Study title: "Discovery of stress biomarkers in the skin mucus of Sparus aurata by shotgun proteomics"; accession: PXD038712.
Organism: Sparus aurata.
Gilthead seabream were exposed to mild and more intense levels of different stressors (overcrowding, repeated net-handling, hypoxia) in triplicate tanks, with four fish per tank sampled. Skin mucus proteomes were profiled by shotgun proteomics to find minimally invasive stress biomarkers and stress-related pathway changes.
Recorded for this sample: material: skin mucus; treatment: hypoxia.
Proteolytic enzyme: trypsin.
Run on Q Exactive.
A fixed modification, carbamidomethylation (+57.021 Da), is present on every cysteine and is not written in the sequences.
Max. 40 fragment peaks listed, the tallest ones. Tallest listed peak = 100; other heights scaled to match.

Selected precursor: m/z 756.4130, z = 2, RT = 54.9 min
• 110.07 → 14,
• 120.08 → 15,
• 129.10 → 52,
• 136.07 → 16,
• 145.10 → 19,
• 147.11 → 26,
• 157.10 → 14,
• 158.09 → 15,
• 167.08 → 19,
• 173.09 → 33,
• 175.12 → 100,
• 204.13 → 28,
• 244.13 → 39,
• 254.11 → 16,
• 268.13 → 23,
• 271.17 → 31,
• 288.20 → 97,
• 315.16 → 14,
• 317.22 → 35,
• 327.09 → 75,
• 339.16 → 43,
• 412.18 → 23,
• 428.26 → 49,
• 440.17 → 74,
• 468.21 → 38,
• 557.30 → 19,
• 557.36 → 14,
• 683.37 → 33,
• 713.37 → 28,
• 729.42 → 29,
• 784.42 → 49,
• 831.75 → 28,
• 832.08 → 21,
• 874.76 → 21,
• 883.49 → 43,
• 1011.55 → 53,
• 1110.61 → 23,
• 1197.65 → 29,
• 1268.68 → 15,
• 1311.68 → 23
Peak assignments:
- 175.12: y1
- 428.26: y4
- 557.30: y5
- 784.42: y7
- 883.49: y8
- 1011.55: y9
- 1110.61: y10
- 1197.65: y11
- 1268.68: y12
- 173.09: b2
- 244.13: b3
- 315.16: b4
- 158.09: y1-17
- 145.10: a2
Peptide: TAAASVQVQVEPVGR, 99%
Formula: C64H110N20O22
Calculated monoisotopic mass: 1510.8104 Da
Intensity explained: 37%
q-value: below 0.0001
From protein: DnaJ homolog subfamily C member 2 (DNAJC2, A0A671YCL6)
Protein positions: 16-30
Residues whose order the peaks leave open: T1-A2, Q9-V10, P12-G14